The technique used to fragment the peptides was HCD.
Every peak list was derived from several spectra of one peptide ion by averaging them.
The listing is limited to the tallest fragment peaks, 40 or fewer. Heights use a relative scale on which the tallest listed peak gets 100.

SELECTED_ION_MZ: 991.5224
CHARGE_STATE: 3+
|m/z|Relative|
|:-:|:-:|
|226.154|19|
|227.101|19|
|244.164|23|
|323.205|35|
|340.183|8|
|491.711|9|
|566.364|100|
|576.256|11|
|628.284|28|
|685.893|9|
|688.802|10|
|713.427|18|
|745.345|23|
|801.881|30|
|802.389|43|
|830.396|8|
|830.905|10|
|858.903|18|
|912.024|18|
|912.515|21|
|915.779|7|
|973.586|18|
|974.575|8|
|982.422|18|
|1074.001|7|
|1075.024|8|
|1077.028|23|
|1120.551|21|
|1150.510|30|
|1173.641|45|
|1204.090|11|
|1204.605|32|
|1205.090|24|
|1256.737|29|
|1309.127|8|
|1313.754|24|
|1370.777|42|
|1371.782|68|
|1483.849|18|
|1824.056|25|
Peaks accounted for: 244.16 y2, 566.36 y5, 713.43 y6, 973.59 y8, 1256.74 y11, 1313.75 y12, 1370.78 y13, 685.89 y13^2, 1483.85 y14, 912.02 y17^2, 628.28 b5, 982.42 b8, 491.71 b8^2, 1150.51 b10, 688.80 b12^2, 745.35 b13^2, 801.88 b14^2, 830.40 b15^2, 858.90 b16^2, 1074.00 b20^2, 1204.09 b22^2, 226.15 y2-H2O, 227.10 internal PE, 323.21 internal PPK, 340.18 internal PEL, 802.39 b14^2 13C, 830.91 b15^2 13C, 912.52 y17^2 13C, 974.58 y8 13C, 1371.78 y13 13C
Assignment: KTHTC[+57.0215]PPC[+57.0215]PAPELLGGPSVFLFPPKPK
Estimated probability: 99%
Modifications: carbamidomethylation on C5 and carbamidomethylation on C8; Molecular formula: C138H214N34O35S2; Intensity explained: 78%; Bonds covered: 13 of 26; Order taken from the database: K1-C5, P6-C8, P9-A10, P11-E12, P17-V19, P23-K25, P26-K27